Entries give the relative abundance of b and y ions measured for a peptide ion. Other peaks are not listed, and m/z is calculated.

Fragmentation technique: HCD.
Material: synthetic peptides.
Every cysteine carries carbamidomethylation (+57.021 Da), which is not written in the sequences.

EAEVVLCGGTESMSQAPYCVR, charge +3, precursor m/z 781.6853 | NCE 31
[
175.119(53) <y1>
201.087(9) <b2>
274.187(6) <y2>
330.130(36) <b3>
347.671(17) <y5^2>
383.189(19) <y6^2>
429.198(30) <b4>
434.218(6) <y3>
447.219(3) <y7^2>
528.266(13) <b5>
597.281(15) <y4>
641.350(9) <b6>
664.292(1) <y11^2>
694.334(100) <y5>
743.327(1) <y13^2>
765.371(49) <y6>
801.381(4) <b7>
858.403(2) <b8>
908.395(6) <y16^2>
980.462(36) <y8>
1111.502(6) <y9>
1145.514(4) <b11>
1198.534(13) <y10>
1232.546(1) <b12>
1485.646(2) <y13>
1542.667(2) <y14>
1702.698(3) <y15>
]

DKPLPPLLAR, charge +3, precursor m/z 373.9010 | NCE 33
[
175.119(62) <y1>
244.129(6) <b2>
246.156(16) <y2>
276.163(3) <b5^2>
285.192(9) <y5^2>
333.719(5) <y6^2>
341.182(10) <b3>
359.240(60) <y3>
454.266(52) <b4>
472.324(46) <y4>
551.319(15) <b5>
569.377(100) <y5>
666.430(5) <y6>
]

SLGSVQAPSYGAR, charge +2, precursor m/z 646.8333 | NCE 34
[
175.119(32) <y1>
201.123(31) <b2>
246.156(5) <y2>
258.145(2) <b3>
303.178(1) <y3>
345.177(3) <b4>
444.245(3) <b5>
466.241(21) <y4>
572.304(1) <b6>
603.317(2) <y12^2>
721.363(3) <y7>
827.426(100) <b9>
1047.510(4) <b11>
1092.543(2) <y11>
]

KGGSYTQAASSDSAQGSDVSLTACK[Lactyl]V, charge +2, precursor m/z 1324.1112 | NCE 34
[
318.202(100) <y2>
594.288(23) <b6>
793.384(30) <b8>
864.421(46) <b9>
1153.512(21) <b12>
]